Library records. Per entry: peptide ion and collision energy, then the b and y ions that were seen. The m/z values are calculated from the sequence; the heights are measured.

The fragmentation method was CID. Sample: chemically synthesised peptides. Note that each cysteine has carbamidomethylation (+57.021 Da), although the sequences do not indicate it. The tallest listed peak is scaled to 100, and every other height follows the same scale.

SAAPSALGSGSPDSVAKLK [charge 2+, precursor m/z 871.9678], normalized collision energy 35
260.197, 1 y2
327.166, 1 b4
388.292, 2 y3
414.198, 1 b5
459.329, 4 y4
472.774, 1 y9²⁺
485.235, 3 b6
501.285, 1 y10²⁺
544.801, 1 y11²⁺
558.397, 2 y5
573.312, 1 y12²⁺
598.320, 7 b7
629.854, 1 y13²⁺
645.429, 16 y6
655.341, 2 b8
665.372, 3 y14²⁺
708.888, 1 y15²⁺
742.373, 3 b9
757.415, 100 y16²⁺
760.456, 1 y7
792.933, 29 y17²⁺
798.915, 2 b18²⁺
799.394, 2 b10
828.452, 2 y18²⁺
857.509, 23 y8
886.427, 3 b11
944.541, 8 y9
983.479, 1 b12
1001.563, 22 y10
1088.595, 15 y11
1098.506, 6 b13
1145.616, 62 y12
1185.538, 1 b14
1258.700, 20 y13
1284.607, 3 b15
1329.737, 4 y14
1355.644, 2 b16
1416.769, 4 y15
1483.739, 3 b17
1513.822, 6 y16
1596.823, 3 b18

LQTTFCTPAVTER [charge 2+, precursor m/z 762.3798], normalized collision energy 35
242.150, 11 b2
304.162, 5 y2
343.198, 7 b3
387.211, 1 y7²⁺
405.209, 45 y3
444.245, 4 b4
467.227, 1 y8²⁺
504.278, 9 y4
540.761, 4 y9²⁺
575.315, 3 y5
591.285, 18 y10²⁺
591.314, 18 b5
641.808, 27 y11²⁺
672.367, 68 y6
705.838, 9 y12²⁺
751.344, 7 b6
773.415, 42 y7
852.392, 14 b7
933.446, 100 y8
949.445, 1 b8
1020.482, 4 b9
1080.514, 54 y9
1119.550, 29 b10
1181.562, 38 y10
1220.598, 4 b11
1282.610, 86 y11
1349.641, 4 b12
1410.668, 1 y12

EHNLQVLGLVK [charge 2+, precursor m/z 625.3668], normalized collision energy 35
246.181, 10 y2
265.189, 1 y5²⁺
267.109, 18 b2
311.651, 1 b5²⁺
359.265, 4 y3
361.185, 1 b6²⁺
378.753, 1 y7²⁺
381.152, 9 b3
416.287, 39 y4
435.295, 1 y8²⁺
446.238, 1 b8²⁺
492.316, 1 y9²⁺
494.236, 10 b4
502.780, 3 b9²⁺
529.371, 37 y5
552.314, 3 b10²⁺
560.846, 25 y10²⁺
622.294, 1 b5
628.439, 24 y6
721.363, 8 b6
756.498, 72 y7
834.447, 11 b7
869.582, 37 y8
891.468, 3 b8
983.625, 100 y9
1004.552, 9 b9
1103.621, 11 b10
1120.684, 1 y10

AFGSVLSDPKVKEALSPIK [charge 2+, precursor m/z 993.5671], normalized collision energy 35
276.134, 1 b3
357.250, 6 y3
363.166, 2 b4
444.282, 10 y4
462.235, 3 b5
551.301, 1 b11²⁺
556.856, 1 y10²⁺
557.366, 7 y5
575.319, 3 b6
605.382, 5 y11²⁺
615.348, 1 b12²⁺
628.403, 8 y6
662.351, 1 b7
706.411, 3 y13²⁺
715.388, 1 b14²⁺
757.445, 4 y7
762.953, 9 y14²⁺
771.930, 1 b15²⁺
777.378, 12 b8
812.488, 6 y15²⁺
815.446, 1 b16²⁺
856.004, 4 y16²⁺
863.972, 1 b17²⁺
874.430, 1 b9
884.514, 12 y17²⁺
885.540, 10 y8
920.514, 6 b18²⁺
958.049, 2 y18²⁺
984.609, 8 y9
1002.525, 1 b10
1101.594, 4 b11
1112.704, 1 y10
1209.757, 100 y11
1229.689, 2 b12
1324.783, 9 y12
1358.731, 2 b13
1411.816, 18 y13
1429.769, 2 b14
1524.900, 10 y14
1542.853, 5 b15
1623.968, 1 y15
1629.885, 9 b16
1711.000, 1 y16
1768.021, 1 y17
1840.021, 1 b18

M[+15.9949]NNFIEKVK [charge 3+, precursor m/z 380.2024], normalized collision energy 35
123.594, 1 y2²⁺
147.113, 1 y1
308.705, 1 y5²⁺
374.276, 1 y3
376.129, 1 b3
382.239, 11 y6²⁺
439.261, 47 y7²⁺
447.213, 12 b7²⁺
496.282, 43 y8²⁺
496.747, 33 b8²⁺
503.319, 100 y4
523.197, 54 b4
616.403, 12 y5
636.281, 3 b5
763.471, 1 y6
765.324, 2 b6
877.514, 1 y7
893.419, 1 b7
992.487, 1 b8

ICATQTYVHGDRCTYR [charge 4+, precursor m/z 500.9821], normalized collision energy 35
175.119, 1 y1
220.119, 1 y3²⁺
252.459, 1 y5³⁺
274.122, 9 b2
290.801, 1 y6³⁺
300.134, 1 y4²⁺
338.182, 1 y2
345.159, 2 b3
355.495, 2 y8³⁺
378.185, 2 y5²⁺
388.517, 1 y9³⁺
435.698, 1 y6²⁺
439.230, 1 y3
442.872, 2 y10³⁺
446.207, 1 b4
464.209, 6 y7²⁺
468.223, 3 b12³⁺
476.554, 3 y11³⁺
532.738, 11 y8²⁺
537.755, 1 b9²⁺
552.923, 16 y13³⁺
555.249, 1 b14³⁺
566.266, 1 b10²⁺
574.265, 1 b5
576.602, 100 y14³⁺
582.272, 7 y9²⁺
599.261, 1 y4
609.603, 1 b15³⁺
629.946, 44 y15³⁺
663.804, 9 y10²⁺
675.313, 1 b6
701.830, 1 b12²⁺
714.328, 15 y11²⁺
755.362, 1 y5
778.357, 10 y12²⁺
828.881, 6 y13²⁺
832.369, 1 b14²⁺
838.376, 1 b7
864.400, 1 y14²⁺
870.389, 1 y6
927.410, 1 y7
937.445, 1 b8

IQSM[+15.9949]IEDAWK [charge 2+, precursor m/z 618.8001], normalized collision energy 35
242.150, 17 b2
329.182, 2 b3
333.192, 3 y2
381.195, 1 y6²⁺
404.229, 6 y3
476.217, 2 b4
498.229, 2 y8²⁺
519.256, 10 y4
562.258, 14 y9²⁺
589.301, 5 b5
648.299, 8 y5
718.344, 2 b6
761.383, 7 y6
833.371, 4 b7
904.408, 2 b8
908.418, 8 y7
995.450, 100 y8
1090.487, 9 b9
1123.509, 1 y9

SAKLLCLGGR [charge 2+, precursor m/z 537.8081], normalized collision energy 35
159.076, 1 b2
175.119, 1 y1
232.140, 2 y2
257.173, 1 b5²⁺
287.171, 8 b3
289.162, 10 y3
337.189, 1 b6²⁺
338.184, 1 y6²⁺
394.726, 1 y7²⁺
400.255, 49 b4
402.246, 12 y4
458.773, 74 y8²⁺
494.292, 6 y9²⁺
513.340, 24 b5
562.277, 49 y5
673.370, 7 b6
675.361, 100 y6
786.454, 7 b7
788.445, 77 y7
843.476, 3 b8
900.497, 1 b9
916.540, 5 y8
987.577, 1 y9

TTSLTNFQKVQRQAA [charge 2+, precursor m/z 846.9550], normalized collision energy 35
289.151, 2 y3
290.135, 2 b3
400.741, 1 y7²⁺
403.219, 3 b4
445.252, 40 y4
464.770, 1 y8²⁺
504.266, 4 b5
511.269, 1 b9²⁺
538.304, 7 y9²⁺
560.803, 1 b10²⁺
573.310, 92 y5
595.325, 17 y10²⁺
618.309, 5 b6
645.849, 29 y11²⁺
672.379, 100 y6
702.391, 64 y12²⁺
702.883, 64 b12²⁺
745.907, 99 y13²⁺
765.378, 14 b7
766.913, 39 b13²⁺
796.431, 16 y14²⁺
800.474, 75 y7
802.431, 75 b14²⁺
893.436, 9 b8
928.532, 65 y8
1021.531, 9 b9
1075.601, 61 y9
1120.600, 55 b10
1189.644, 59 y10
1248.658, 25 b11
1290.691, 46 y11
1403.775, 4 y12
1404.759, 12 b12
1490.807, 6 y13
1532.818, 1 b13

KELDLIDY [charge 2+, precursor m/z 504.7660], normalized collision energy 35
182.081, 23 y1
258.145, 1 b2
297.108, 69 y2
300.174, 1 b5²⁺
356.716, 2 b6²⁺
371.229, 6 b3
410.192, 12 y3
414.229, 7 b7²⁺
486.256, 6 b4
523.276, 4 y4
599.340, 22 b5
638.303, 5 y5
712.424, 100 b6
751.387, 2 y6
827.451, 70 b7
880.430, 1 y7

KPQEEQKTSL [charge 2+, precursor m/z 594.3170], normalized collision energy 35
219.134, 7 y2
226.155, 20 b2
320.182, 11 y3
353.193, 1 y6²⁺
354.214, 5 b3
417.714, 1 y7²⁺
434.730, 13 b7²⁺
448.277, 15 y4
481.743, 3 y8²⁺
483.256, 6 b4
485.254, 81 b8²⁺
528.770, 70 b9²⁺
530.269, 73 y9²⁺
576.335, 52 y5
612.299, 25 b5
705.378, 7 y6
740.357, 36 b6
834.420, 14 y7
868.452, 100 b7
962.479, 9 y8
969.500, 5 b8
1056.532, 1 b9
1059.532, 21 y9

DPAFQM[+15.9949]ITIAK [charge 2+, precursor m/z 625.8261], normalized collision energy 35
213.087, 9 b2
218.150, 13 y2
273.186, 1 y5²⁺
284.124, 41 b3
331.234, 16 y3
410.733, 4 y7²⁺
431.193, 31 b4
432.282, 34 y4
484.268, 8 y8²⁺
519.786, 21 y9²⁺
545.366, 13 y5
559.251, 15 b5
568.313, 53 y10²⁺
692.401, 28 y6
706.286, 8 b6
819.371, 19 b7
820.460, 100 y7
920.418, 15 b8
967.528, 63 y8
1033.502, 14 b9
1038.565, 17 y9
1104.539, 12 b10
1135.618, 1 y10

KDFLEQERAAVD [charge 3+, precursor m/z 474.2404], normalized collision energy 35
134.045, 2 y1
196.102, 1 b3²⁺
233.113, 8 y2
244.129, 1 b2
266.148, 1 y5²⁺
304.150, 1 y3
317.166, 2 b5²⁺
375.187, 2 y4
381.195, 2 b6²⁺
391.198, 1 b3
394.698, 5 y7²⁺
445.716, 8 b7²⁺
459.220, 3 y8²⁺
504.282, 1 b4
515.762, 1 y9²⁺
523.767, 3 b8²⁺
531.289, 2 y5
559.285, 4 b9²⁺
594.804, 33 b10²⁺
633.324, 2 b5
644.338, 100 b11²⁺
646.810, 2 y11²⁺
660.331, 2 y6
761.383, 1 b6
788.390, 1 y7
890.425, 1 b7
917.432, 1 y8
1287.669, 1 b11

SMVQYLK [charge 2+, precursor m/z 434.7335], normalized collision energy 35
147.113, 3 y1
219.080, 27 b2
260.197, 3 y2
276.163, 1 y4²⁺
318.148, 7 b3
325.697, 4 y5²⁺
391.217, 3 y6²⁺
423.260, 6 y3
446.207, 1 b4
551.319, 19 y4
609.270, 2 b5
650.387, 100 y5
722.354, 7 b6
781.428, 1 y6